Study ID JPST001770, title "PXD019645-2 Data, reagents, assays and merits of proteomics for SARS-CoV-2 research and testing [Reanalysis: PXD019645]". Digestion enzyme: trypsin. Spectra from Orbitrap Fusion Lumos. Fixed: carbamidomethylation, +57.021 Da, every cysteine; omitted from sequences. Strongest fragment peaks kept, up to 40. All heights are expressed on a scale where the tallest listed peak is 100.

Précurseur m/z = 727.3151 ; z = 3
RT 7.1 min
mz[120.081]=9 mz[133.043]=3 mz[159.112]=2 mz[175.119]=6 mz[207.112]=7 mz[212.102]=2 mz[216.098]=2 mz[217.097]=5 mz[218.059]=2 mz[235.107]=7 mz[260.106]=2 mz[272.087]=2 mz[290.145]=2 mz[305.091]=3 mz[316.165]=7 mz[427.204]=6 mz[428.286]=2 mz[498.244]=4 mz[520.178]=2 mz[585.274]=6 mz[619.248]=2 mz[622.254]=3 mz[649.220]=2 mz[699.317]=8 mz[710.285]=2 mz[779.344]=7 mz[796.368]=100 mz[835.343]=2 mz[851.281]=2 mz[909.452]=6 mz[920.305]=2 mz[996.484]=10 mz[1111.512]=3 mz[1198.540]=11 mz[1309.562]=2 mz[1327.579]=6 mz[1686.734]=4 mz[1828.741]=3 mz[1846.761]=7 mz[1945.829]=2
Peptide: FSVCGSSQESDSLPNSAHDR
P(correct): 0.99
PTMs: only the fixed ones
Theoretical neutral mass: 2178.9236 Da
Mass error: -0.1 ppm
Matched intensity: 93%
Bonds covered: 15 of 19
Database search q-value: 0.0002
Observed mass: 2178.923 Da
Order not fixed by the main ion series: F1-S2, G5-Q8
Peaks accounted for:
mz[120.081]=9[Imm-F] mz[133.043]=3[Imm-C(cam)] mz[159.112]=2[?] mz[175.119]=6[y1] mz[207.112]=7[a2] mz[212.102]=2[int(PN)] mz[216.098]=2[int(SQ)] mz[217.097]=5[b2-18] mz[218.059]=2[int(CG)] mz[235.107]=7[b2] mz[260.106]=2[int(VC)] mz[272.087]=2[?] mz[290.145]=2[y2] mz[305.091]=3[int(CGS)] mz[316.165]=7[b3-18] mz[427.204]=6[y3] mz[428.286]=2[?] mz[498.244]=4[y4] mz[520.178]=2[?] mz[585.274]=6[y5] mz[619.248]=2[?] mz[622.254]=3[int(PNSAHD)] mz[649.220]=2[?] mz[699.317]=8[y6] mz[710.285]=2[?] mz[779.344]=7[y7-17] mz[796.368]=100[y7] mz[835.343]=2[b8-18] mz[851.281]=2[?] mz[909.452]=6[y8] mz[920.305]=2[?] mz[996.484]=10[y9] mz[1111.512]=3[y10] mz[1198.540]=11[y11] mz[1309.562]=2[?] mz[1327.579]=6[y12] mz[1686.734]=4[y16] mz[1828.741]=3[y17-18] mz[1846.761]=7[y17] mz[1945.829]=2[y18]